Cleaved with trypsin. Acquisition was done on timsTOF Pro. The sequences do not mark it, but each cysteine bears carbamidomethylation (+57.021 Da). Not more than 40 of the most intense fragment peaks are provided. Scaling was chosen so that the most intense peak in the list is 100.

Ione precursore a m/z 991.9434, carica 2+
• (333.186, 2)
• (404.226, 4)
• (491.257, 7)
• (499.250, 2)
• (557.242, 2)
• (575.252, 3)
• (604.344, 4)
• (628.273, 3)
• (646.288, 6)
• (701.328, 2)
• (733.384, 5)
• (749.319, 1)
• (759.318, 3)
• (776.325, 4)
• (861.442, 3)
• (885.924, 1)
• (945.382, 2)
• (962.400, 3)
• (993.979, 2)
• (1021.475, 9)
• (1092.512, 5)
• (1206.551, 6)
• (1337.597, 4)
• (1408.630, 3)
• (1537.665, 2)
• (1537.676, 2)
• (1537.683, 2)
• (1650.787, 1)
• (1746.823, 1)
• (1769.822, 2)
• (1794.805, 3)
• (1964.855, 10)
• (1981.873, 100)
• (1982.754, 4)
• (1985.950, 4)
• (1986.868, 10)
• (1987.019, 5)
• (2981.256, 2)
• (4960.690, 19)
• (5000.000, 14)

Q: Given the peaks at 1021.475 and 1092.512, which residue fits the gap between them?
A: Here the gap is 71.037, a match for alanine (A) with its residue mass of 71.037.

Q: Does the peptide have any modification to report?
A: No modifications to list.

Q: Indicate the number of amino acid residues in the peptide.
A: 19 residues.

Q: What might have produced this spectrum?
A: GMGSLEAMNACQELSAASR, probability 99%

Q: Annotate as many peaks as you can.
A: 333.186 y3 | 404.226 y4 | 491.257 y5 | 604.344 y6 | 733.384 y7 | 861.442 y8 | 1021.475 y9 | 1092.512 y10 | 1206.551 y11 | 1337.597 y12 | 1408.630 y13 | 1537.676 y14 | 1794.805 y17 | 575.252 b6 | 646.288 b7 | 962.400 b10 | 557.242 b6-H2O | 628.273 b7-H2O | 759.318 b8-H2O | 945.382 b10-NH3

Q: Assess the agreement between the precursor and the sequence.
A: theoretical_mz=991.9401; error=+3.4 ppm.

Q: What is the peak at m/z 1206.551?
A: That's y11 at m/z 1206.551, in other words the last 11 residues (NACQELSAASR), charge 1+.